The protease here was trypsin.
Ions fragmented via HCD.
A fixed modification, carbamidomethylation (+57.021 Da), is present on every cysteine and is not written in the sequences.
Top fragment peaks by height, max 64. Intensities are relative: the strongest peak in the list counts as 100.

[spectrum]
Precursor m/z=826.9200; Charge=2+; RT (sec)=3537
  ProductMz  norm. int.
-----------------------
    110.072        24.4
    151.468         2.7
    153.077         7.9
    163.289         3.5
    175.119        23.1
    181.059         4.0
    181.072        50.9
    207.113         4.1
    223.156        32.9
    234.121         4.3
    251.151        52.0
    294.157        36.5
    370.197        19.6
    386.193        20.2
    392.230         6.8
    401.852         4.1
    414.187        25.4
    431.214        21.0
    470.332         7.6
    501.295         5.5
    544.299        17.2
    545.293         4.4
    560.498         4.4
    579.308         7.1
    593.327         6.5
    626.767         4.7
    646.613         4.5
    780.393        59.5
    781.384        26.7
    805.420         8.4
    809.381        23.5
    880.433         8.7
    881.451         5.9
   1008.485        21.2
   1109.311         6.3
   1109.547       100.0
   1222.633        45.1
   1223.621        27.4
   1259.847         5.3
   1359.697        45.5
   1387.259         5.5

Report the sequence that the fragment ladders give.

Precursor neutral mass is 1651.825 Da (m/z 826.9200, charge state 2+).

y series from the C-terminal end, starting value H2O + H+ (19.018):
y1 175.119: +156.101 = R
y 579.308: +404.189 = a gap of unknown composition
y 880.433: +301.125 = a gap consistent with D + W
y 1008.485: +128.052 = Q
y 1109.547: +101.062 = T
y 1222.633: +113.086 = L/I
y 1359.697: +137.064 = H
Remainder from the last y ion to MH+: 293.14 = a gap of unknown composition

b series from the N-terminal end, starting value H+ (1.007):
b1 181.072: +180.065 = H with the terminal +43.01
b2 294.157: +113.085 = L/I
b3 431.214: +137.057 = H
b4 544.299: +113.085 = L/I

These singly charged ions give only part of the sequence: (+43.01)-HLHLTQ[gap 301.125][gap 404.189]R. Any L could be I.

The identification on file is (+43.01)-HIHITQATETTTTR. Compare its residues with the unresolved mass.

301.125 = ATE (calculated 301.127)
404.189 = TTTT (calculated 404.191)
Total: 1651.828 Da calculated, 1651.825 Da from the precursor.

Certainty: confident
Matched peaks: 110.07 -> immonium H, 153.08 -> a1, 175.12 -> y1, 181.07 -> b1, 223.16 -> internal-IH-CO, 251.15 -> internal-IH, 294.16 -> b2, 431.21 -> b3, 544.30 -> b4, 579.31 -> y5, 880.43 -> y8, 1008.49 -> y9, 1109.55 -> y10, 1222.63 -> y11, 1359.70 -> y12